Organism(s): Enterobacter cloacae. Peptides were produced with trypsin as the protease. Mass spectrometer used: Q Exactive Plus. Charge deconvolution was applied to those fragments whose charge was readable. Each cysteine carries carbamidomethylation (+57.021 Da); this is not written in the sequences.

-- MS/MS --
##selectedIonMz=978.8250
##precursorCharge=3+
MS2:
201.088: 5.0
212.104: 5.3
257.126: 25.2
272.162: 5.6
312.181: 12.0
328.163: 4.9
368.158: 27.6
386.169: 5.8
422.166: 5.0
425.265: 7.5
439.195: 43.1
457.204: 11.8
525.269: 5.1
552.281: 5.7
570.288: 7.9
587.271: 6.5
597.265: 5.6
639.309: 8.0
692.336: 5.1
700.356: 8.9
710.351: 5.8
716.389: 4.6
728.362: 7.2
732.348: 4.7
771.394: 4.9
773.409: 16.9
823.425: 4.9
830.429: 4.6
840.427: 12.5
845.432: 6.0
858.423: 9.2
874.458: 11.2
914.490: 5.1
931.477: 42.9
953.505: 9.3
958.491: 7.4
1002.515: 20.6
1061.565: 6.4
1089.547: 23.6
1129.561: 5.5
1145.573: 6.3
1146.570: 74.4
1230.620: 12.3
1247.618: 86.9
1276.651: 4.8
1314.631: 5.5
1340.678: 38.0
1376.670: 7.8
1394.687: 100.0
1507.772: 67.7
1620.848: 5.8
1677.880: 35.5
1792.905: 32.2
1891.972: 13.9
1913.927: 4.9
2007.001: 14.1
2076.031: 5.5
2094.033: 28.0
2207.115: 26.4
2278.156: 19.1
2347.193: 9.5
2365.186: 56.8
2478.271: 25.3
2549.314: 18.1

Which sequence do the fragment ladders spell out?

The neutral mass is 2933.453 Da for the 3+ precursor at m/z 978.8250.

y ladder (C-terminus first), start = water + proton (19.018):
y2 312.181: +293.163 = a mass that would fit H + R
y3 425.265: +113.084 = L/I
y5 716.389: +291.124 = a mass that would fit Q + Y
y6 773.409: +57.020 = G
y7 874.458: +101.049 = T
y8 931.477: +57.019 = G
y9 1002.515: +71.038 = A
y10 1089.547: +87.032 = S
y11 1146.570: +57.023 = G
y12 1247.618: +101.048 = T
y13 1394.687: +147.069 = F
y14 1507.772: +113.085 = L/I
y15 1620.848: +113.076 = L/I
y16 1677.880: +57.032 = G
y17 1792.905: +115.025 = D
y18 1891.972: +99.067 = V
y19 2007.001: +115.029 = D
y20 2094.033: +87.032 = S
y21 2207.115: +113.082 = L/I
y22 2278.156: +71.041 = A
y23 2365.186: +87.030 = S
y24 2478.271: +113.085 = L/I
y25 2549.314: +71.043 = A
Gap between the last y ion and the whole peptide (MH+): 385.15 = an open gap

From the N-terminus, the b series, with one proton (1.007) as its origin:
b2 201.088: +200.081 = a mass that would fit A + E
b4 386.169: +185.081 = a mass that would fit A + N, or G + Q
b5 457.204: +71.035 = A
b6 570.288: +113.084 = L/I
b8 728.362: +158.074 = a mass that would fit A + S, or G + T
b(n) 1314.631: +586.269 = an open gap

Partial sequence: [gap 200.081][gap 185.081]ALSALSDVDGLLFTGSAGTG[gap 291.124]L[gap 293.163]. L stands for leucine or isoleucine, which have the same mass.

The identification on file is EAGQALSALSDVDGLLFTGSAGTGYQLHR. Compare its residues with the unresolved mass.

EA accounts for the 200.081 gap (calc. 200.080).
GQ accounts for the 185.081 gap (calc. 185.080).
YQ accounts for the 291.124 gap (calc. 291.122).
HR accounts for the 293.163 gap (calc. 293.160).
The whole peptide comes to 2933.452 Da, against 2933.453 measured.

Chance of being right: 99%
Peaks accounted for:
mz,ion
312.181,y_2 +HR
425.265,y_3 +L
716.389,y_5 +YQ
773.409,y_6 +G
874.458,y_7 +T
931.477,y_8 +G
1002.515,y_9 +A
1089.547,y_10 +S
1146.570,y_11 +G
1247.618,y_12 +T
1394.687,y_13 +F
1507.772,y_14 +L
1620.848,y_15 +L
1677.880,y_16 +G
1792.905,y_17 +D
1891.972,y_18 +V
2007.001,y_19 +D
2094.033,y_20 +S
2207.115,y_21 +L
2278.156,y_22 +A
2365.186,y_23 +S
2478.271,y_24 +L
2549.314,y_25 +A
201.088,b_2 +EA
386.169,b_4 +GQ
457.204,b_5 +A
570.288,b_6 +L
728.362,b_8 +SA
1314.631,b_14
1376.670,y_13-H2O
830.429,y_16-H2O(2+)
2076.031,y_20-H2O
2347.193,y_23-H2O
368.158,b_4-H2O
439.195,b_5-H2O
552.281,b_6-H2O
639.309,b_7-H2O
710.351,b_8-H2O
257.126,int AGQ
272.162,int ALS
328.163,int AGQA